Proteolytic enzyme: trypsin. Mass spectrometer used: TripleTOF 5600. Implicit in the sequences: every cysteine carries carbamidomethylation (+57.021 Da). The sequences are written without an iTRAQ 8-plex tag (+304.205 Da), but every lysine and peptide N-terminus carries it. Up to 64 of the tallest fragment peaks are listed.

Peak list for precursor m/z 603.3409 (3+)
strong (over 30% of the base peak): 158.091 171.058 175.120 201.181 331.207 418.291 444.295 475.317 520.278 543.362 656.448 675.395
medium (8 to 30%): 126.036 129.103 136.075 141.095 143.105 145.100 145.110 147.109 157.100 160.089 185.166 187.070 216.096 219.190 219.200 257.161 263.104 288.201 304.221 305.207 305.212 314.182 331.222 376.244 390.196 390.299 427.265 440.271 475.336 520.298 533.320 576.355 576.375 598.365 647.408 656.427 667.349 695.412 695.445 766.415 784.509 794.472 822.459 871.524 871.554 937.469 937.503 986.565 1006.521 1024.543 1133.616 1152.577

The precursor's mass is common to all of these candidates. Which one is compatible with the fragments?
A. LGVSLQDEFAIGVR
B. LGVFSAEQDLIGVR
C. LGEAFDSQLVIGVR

C, i.e. LGEAFDSQLVIGVR. Series b and y, matched ions: 6 for A, 6 for B and 17 for C.

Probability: 0.99
Peaks accounted for: y1+ (175.12), y3+ (331.21), y4+ (444.30), y5+ (543.36), y6+ (656.45), y7+ (784.51), y8+ (871.52), y9+ (986.57), y10+ (1133.62), y12++ (667.35), b1+ (418.29), b2+ (475.32), b4+ (675.40), b5+ (822.46), b6+ (937.50), b7+ (1024.54), b8+ (1152.58), y1-NH3+ (158.09), y2-NH3+ (257.16), y3-NH3+ (314.18), y4-NH3+ (427.27), b7-H2O+ (1006.52), a1+ (390.30), a3+ (576.38), a5+ (794.47), internal GE (187.07), internal SQ (216.10), internal FD (263.10), whole tag (305.21)